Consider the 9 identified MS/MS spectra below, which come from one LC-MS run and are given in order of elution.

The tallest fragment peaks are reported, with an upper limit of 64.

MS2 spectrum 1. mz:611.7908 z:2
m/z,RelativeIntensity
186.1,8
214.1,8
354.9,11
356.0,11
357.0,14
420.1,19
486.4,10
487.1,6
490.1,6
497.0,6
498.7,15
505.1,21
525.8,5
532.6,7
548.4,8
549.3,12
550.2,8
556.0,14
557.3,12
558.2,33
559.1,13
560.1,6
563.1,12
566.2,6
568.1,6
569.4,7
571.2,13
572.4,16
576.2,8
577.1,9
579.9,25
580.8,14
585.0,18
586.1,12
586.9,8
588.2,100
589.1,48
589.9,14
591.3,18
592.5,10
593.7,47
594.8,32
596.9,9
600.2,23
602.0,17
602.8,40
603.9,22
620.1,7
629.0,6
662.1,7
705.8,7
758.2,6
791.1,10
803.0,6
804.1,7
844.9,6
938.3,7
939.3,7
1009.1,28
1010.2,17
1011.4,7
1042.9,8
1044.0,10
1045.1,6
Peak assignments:
prec-18^2	602.8
y9^2	505.1
y4	420.1
y5	549.3
b2	214.1
a2	186.1
y8	938.3
Best candidate: NVAM(ox)ELESASR
Estimated confidence: fairly confident, 90%

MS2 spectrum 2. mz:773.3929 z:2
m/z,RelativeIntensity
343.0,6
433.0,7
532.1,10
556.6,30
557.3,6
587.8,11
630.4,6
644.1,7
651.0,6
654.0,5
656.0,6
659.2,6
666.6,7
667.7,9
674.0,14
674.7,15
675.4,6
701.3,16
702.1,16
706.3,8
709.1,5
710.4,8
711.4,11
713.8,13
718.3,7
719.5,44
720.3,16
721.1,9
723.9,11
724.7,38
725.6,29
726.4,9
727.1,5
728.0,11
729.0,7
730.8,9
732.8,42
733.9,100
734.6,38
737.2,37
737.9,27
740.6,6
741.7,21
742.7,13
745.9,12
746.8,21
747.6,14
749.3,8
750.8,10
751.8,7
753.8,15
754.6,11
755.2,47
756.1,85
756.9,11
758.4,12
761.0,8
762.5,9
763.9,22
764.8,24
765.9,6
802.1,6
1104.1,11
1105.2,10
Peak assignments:
y14^2	723.9
y4	532.1
y3	433.0
b6	557.3
Best candidate: VVTAADGGELTVEER
Estimated confidence: fairly confident, 90%

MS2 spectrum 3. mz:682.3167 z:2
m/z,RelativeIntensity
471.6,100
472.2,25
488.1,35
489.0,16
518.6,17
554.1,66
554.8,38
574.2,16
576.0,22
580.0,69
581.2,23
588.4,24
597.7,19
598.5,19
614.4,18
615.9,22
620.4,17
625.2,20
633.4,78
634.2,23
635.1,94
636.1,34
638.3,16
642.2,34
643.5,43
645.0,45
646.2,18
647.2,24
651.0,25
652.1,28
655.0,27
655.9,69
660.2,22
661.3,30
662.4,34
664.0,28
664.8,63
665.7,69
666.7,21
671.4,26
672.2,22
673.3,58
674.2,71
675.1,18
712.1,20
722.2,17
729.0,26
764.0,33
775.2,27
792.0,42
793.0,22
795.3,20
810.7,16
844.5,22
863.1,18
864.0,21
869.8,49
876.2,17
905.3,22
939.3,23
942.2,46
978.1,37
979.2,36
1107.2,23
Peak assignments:
y5	635.1
prec-18^2	673.3
y8	978.1
y4	488.1
y5 13C	636.1
b7	729.0
b6	615.9
b7-17	712.1
y7	863.1
b8	876.2
Best candidate: GNDVDDIFNQAR
Estimated confidence: fairly confident, 90%

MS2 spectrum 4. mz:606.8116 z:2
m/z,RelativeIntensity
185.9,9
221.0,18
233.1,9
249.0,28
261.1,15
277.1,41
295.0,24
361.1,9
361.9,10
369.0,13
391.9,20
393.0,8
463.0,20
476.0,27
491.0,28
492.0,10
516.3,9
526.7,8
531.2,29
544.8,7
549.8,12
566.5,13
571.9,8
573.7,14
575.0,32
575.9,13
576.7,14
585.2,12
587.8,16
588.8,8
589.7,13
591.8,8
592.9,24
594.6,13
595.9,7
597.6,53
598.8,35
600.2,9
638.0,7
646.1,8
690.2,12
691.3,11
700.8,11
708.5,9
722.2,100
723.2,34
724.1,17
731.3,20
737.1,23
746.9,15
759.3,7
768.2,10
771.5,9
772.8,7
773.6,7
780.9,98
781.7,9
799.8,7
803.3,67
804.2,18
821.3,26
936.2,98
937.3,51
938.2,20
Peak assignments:
y6	722.2
y8	936.2
prec-18^2	597.6
y8 13C	937.3
b2	277.1
y6 13C	723.2
y5	575.0
a2	249.0
b4	491.0
y4	476.0
y7	821.3
b6	737.1
b3	391.9
a4	463.0
y5 13C	575.9
b4 13C	492.0
y3	361.1
b5	638.0
Best candidate: FEDVFVDTLK
Estimated confidence: confident, 99%

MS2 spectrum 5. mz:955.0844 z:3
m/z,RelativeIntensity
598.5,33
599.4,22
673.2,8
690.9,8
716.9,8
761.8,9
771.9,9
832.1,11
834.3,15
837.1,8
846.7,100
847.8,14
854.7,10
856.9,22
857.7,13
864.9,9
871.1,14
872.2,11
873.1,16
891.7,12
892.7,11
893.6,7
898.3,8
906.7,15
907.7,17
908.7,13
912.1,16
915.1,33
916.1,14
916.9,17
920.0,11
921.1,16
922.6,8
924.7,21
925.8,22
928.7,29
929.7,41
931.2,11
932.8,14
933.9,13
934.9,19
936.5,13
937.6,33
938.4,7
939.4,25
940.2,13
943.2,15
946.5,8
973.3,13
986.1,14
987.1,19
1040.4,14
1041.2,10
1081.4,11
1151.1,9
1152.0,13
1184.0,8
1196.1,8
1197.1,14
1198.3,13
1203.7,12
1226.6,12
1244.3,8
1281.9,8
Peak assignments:
b5 or y10^2	598.5
b17^2	939.4
y15^2	856.9
b15^2	834.3
y22^2	1226.6
y13^2	771.9
Best candidate: TYM(ox)DAGEYGFGLQAM(ox)PLDPLNDC(cam)PR
Estimated confidence: fairly confident, 90%

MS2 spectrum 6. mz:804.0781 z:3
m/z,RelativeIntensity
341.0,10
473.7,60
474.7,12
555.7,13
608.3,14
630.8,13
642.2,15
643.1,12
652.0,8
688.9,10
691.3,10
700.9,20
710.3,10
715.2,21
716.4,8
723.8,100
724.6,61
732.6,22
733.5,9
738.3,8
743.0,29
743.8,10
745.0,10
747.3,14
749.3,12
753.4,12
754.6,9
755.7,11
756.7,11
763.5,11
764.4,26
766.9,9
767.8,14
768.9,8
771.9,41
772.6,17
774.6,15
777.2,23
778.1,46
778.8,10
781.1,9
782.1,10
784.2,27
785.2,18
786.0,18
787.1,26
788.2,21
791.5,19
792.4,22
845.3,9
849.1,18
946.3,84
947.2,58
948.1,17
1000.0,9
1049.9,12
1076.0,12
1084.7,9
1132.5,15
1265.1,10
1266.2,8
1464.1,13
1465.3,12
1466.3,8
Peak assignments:
b13-18^2	723.8
y9	946.3
y9^2	473.7
y9 13C	947.2
b13^2	732.6
y7	792.4
y8	849.1
b21^2	1132.5
b12-18^2	642.2
b20^2	1076.0
y13^2	691.3
b14^2	781.1
Best candidate: AFFDQVAHLNASYPGGLAQYIK
Estimated confidence: fairly confident, 90%

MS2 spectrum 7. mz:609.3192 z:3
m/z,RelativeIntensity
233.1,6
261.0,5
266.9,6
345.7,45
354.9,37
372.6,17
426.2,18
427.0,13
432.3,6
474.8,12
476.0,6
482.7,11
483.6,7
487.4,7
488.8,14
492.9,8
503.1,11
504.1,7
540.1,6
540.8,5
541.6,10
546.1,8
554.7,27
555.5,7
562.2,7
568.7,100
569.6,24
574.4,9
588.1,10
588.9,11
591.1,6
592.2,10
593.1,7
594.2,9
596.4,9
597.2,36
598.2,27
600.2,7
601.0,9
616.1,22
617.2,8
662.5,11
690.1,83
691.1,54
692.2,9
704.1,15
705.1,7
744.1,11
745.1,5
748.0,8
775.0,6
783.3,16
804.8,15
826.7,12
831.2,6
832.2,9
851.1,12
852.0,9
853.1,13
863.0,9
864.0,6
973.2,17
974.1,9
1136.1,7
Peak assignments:
b9^2	568.7
y6	690.1
y6^2	345.7
b5	616.1
b8	973.2
y13^2	783.3
b13^2	804.8
y7	853.1
y11^2	662.5
b6	744.1
b4	503.1
y9^2	541.6
b8 13C	974.1
b2	261.0
b6 13C	745.1
Best candidate: FLELLQDNYPEFVAK
Estimated confidence: confident, 99%

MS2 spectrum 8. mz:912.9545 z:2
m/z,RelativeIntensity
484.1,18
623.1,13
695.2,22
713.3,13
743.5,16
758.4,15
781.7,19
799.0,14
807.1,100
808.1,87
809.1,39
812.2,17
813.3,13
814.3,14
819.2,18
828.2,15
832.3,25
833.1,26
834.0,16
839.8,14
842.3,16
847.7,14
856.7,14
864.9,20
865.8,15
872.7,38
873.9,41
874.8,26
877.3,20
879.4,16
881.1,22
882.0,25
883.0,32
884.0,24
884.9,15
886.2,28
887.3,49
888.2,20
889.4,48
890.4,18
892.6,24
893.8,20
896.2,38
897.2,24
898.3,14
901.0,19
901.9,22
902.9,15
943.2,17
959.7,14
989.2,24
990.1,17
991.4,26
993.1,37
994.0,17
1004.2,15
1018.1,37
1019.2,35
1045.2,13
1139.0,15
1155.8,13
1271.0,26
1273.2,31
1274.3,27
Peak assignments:
y7	807.1
y8	993.1
b8	1018.1
b7	832.3
y8 13C	994.0
b7-18	814.3
y5	623.1
Best candidate: EVVLLDYWPSPFGM(ox)R
Estimated confidence: fairly confident, 85%

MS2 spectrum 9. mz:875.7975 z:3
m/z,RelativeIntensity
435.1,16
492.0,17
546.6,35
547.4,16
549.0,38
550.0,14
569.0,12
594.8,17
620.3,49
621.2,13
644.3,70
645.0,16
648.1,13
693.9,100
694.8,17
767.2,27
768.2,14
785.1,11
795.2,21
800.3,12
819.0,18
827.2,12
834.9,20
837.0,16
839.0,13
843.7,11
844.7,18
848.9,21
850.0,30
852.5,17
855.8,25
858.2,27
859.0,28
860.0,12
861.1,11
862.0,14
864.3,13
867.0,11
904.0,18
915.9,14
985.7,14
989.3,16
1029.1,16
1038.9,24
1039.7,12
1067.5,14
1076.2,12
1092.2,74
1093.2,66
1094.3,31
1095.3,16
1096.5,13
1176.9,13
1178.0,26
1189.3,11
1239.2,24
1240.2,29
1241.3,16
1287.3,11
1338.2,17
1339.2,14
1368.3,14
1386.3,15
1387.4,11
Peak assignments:
b14^2	693.9
y10	1092.2
b13^2	644.3
y11^2	620.3
y5	549.0
y10^2	546.6
b9-18	858.2
b20^2	1038.9
y11	1239.2
y7	795.2
b8	819.0
y17^2	904.0
y12	1338.2
y4	492.0
b12^2	594.8
y19^2	1029.1
b19^2	989.3
b14	1386.3
y5 13C	550.0
b18^2	915.9
y12 13C	1339.2
b21^2	1067.5
y18^2	985.7
y6	648.1
b6	569.0
b14 13C	1387.4
b13	1287.3
Best candidate: LIAEAASYGAQLVVFPEAFVGGYPR
Estimated confidence: fairly confident, 90%

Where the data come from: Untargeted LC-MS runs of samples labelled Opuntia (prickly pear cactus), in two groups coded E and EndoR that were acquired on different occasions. Proteolysis was carried out with trypsin. Dissociation method: CID. Fragment tolerance: 0.5 m/z.